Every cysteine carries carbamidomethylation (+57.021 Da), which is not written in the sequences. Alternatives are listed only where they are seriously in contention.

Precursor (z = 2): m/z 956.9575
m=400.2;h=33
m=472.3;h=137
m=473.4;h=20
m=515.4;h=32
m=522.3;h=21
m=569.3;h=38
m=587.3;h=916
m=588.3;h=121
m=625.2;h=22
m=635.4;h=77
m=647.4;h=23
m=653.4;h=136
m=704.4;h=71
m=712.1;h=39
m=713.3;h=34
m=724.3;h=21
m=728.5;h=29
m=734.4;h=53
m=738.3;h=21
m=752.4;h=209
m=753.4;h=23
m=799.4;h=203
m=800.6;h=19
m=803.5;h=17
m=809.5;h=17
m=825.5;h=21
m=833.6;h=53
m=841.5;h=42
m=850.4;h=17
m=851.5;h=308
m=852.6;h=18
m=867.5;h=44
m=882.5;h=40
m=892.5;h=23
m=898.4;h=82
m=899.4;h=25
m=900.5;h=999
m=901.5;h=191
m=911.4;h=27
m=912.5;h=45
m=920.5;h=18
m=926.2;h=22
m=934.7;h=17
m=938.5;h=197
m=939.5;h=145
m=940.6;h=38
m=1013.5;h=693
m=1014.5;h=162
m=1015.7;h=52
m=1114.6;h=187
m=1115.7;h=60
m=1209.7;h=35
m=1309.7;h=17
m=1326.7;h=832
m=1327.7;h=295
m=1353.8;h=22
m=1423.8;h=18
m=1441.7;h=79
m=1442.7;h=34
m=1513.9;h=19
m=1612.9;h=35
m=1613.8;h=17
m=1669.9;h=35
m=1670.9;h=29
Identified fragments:
- 400.2: y4
- 647.4: y6
- 704.4: y7
- 803.5: y8
- 900.5: y9
- 1114.6: y11
- 1326.7: y13
- 1441.7: y14
- 472.3: b4
- 587.3: b5
- 799.4: b7
- 898.4: b8
- 1013.5: b9
- 1209.7: b11
- 1669.9: b16
- 882.5: y9-H2O
- 569.3: b5-H2O
- 473.4: b4 M+1
- 588.3: b5 M+1
- 899.4: b8 M+1
- 901.5: y9 M+1
- 1014.5: b9 M+1
- 1115.7: y11 M+1
- 1327.7: y13 M+1
- 1442.7: y14 M+1
- 1670.9: b16 M+1
Best hit: VRTDDPDVDPVGSCVGPK
Probability: 99%
Modifications: only the fixed ones
Molecular formula: C79H129N23O30S
Precursor mass error: +0.4 ppm
Matched intensity: 73%
Backbone bonds with an ion: 10 of 17
Protein: Transcription termination/antitermination protein NusA (nusA, P32727)
Location: 237-254
Organism: Bacillus subtilis
Measured neutral mass: 1911.900 Da

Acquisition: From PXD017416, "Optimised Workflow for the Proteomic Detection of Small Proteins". The sample analysed here came from Bacillus subtilis subsp. subtilis str. 168. Conditions of this sample: strain: 168 trp+; material: cells (intracellular proteins); extract: Lys-C digest; method: LTQ Orbitrap Elite, CID. The peptide ions were fragmented by CID. Fragment m/z values are accurate only to about 0.5.